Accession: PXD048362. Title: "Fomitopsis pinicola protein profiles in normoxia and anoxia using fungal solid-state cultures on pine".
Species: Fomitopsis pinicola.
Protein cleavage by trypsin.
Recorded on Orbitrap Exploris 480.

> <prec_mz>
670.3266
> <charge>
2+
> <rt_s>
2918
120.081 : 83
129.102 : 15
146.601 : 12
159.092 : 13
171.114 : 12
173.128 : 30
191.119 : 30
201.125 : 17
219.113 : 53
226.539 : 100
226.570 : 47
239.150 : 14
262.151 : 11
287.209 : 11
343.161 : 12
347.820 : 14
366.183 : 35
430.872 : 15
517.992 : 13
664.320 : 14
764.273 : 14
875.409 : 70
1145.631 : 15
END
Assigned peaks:
664.320: y6
875.409: y8
219.113: b2
366.183: b3
129.102: y1-H2O
191.119: a2
120.081: Imm-F
Potential peptides:
  AFFVPNGSQNMK (0.90)
Modified residues: none
Chemical formula: C60H90N16O17S
Mass error: -0.3 ppm
Explained intensity: 46%
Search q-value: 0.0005
Stretches of unproven order: A1-F2, P5-N6, G7-K12